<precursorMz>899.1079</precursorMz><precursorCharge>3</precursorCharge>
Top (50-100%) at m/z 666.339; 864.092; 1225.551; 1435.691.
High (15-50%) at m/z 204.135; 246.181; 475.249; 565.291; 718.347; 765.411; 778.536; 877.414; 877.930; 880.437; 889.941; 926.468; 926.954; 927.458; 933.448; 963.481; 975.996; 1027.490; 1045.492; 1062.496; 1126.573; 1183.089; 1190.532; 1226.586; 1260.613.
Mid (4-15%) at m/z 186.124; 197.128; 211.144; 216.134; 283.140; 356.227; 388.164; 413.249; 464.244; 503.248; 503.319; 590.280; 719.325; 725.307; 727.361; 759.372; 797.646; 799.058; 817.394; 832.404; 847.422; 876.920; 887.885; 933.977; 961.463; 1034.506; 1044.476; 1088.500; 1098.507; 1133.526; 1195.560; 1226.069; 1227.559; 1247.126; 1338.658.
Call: [Carbamidomethyl]-KNIC[Carbamidomethyl]WGTQSKPLYETIEDNDVK - about even; alternatively K[Carbamidomethyl]NIC[Carbamidomethyl]WGTQSKPLYETIEDNDVK - about even
The site of the modification is ambiguous.
Source protein: Large ribosomal subunit protein mL65 (MRPS30, Q9NP92) | Residues: 390-411
Annotation (best match): 246.181 is y2 | 475.249 is y4 | 590.280 is y5 | 719.325 is y6 | 832.404 is y7 | 933.448 is y8 | 1062.496 is y9 | 1225.551 is y10 | 1338.658 is y11 | 1435.691 is y12 | 718.347 is y12++ | 889.941 is y15++ | 186.124 is b1 | 413.249 is b3 | 759.372 is b5 | 1045.492 is b8 | 1260.613 is b10 | 1044.476 is y9-H2O | 817.394 is y14-NH3++ | 1133.526 is y19-NH3++ | 283.140 is b2-NH3 | 1027.490 is b8-H2O | 727.361 is b12-NH3++ | 211.144 is internal-PL | 216.134 is internal-SK | 388.164 is internal-NIC[Carbamidomethyl] | 503.248 is internal-PLYE

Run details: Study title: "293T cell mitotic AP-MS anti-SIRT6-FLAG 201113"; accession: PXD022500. Sample organism: Homo sapiens. Recorded for this sample: strain: HEK293T; material: cells; treatment: paclitaxel (mitotic arrest); time: mitosis; medium: DMEM with 10% fetal bovine serum; extract: anti-FLAG immunoprecipitation, in-gel digest. The protein sample was treated with trypsin for digestion. Peptides were fragmented with HCD and the spectra were recorded on Q Exactive HF.